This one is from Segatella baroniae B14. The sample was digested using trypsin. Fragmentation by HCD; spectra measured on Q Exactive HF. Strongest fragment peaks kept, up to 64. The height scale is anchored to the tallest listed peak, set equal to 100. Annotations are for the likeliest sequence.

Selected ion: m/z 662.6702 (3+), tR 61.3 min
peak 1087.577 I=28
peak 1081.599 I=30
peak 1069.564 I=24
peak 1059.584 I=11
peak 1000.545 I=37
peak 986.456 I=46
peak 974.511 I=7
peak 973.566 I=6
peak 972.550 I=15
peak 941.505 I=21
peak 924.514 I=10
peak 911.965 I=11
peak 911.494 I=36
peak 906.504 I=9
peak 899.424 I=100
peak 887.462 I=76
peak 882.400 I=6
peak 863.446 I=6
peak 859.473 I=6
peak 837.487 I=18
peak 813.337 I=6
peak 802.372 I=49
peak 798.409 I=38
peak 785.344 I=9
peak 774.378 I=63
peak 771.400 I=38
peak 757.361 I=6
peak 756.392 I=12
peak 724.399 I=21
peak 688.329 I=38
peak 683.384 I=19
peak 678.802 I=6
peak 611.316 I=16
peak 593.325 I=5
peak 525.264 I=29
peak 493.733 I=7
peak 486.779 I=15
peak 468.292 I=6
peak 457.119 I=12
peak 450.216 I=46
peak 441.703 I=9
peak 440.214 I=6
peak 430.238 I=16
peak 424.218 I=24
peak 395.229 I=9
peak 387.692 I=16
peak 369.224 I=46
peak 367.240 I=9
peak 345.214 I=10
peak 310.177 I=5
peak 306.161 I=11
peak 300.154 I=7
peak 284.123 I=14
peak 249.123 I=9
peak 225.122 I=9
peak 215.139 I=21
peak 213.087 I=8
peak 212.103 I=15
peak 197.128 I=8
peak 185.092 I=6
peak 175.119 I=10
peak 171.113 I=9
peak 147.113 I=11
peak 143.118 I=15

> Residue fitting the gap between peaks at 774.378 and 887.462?
The interval measures 113.084 and matches leucine or isoleucine (L/I), residue mass 113.084.

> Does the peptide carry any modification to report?
No reportable modification.

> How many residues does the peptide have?
Peptide length = 17 residues.

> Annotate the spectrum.
- y1, 147.113
- internal-SP, 185.092
- internal-PN, 212.103
- y2, 310.177
- b6²⁺, 387.692
- y4, 424.218
- y8-NH3²⁺, 441.703
- y8²⁺, 450.216
- y9²⁺, 493.733
- y5, 525.264
- internal-PLRED, 611.316
- y6, 688.329
- internal-PLREDL, 724.399
- b6, 774.378
- y7-NH3, 785.344
- y7, 802.372
- y15²⁺, 863.446
- y8-NH3, 882.400
- b7, 887.462
- y8, 899.424
- y16²⁺, 911.965
- a8, 972.550
- y9, 986.456
- b8, 1000.545
- a9, 1059.584
- b9-H2O, 1069.564
- b9, 1087.577

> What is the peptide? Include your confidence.
YPLREDLLSPNYTGGYK
Posterior probability: 99%

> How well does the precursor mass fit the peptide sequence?
m/z (calc) = 662.6704; error = -0.3 ppm.

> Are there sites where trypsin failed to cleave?
The number of missed sites is 1: after R4.

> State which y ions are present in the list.
y1, y2, y4, y5, y6, y7, y8, y9, y15 and y16.

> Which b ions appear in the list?
b6, b7, b8 and b9.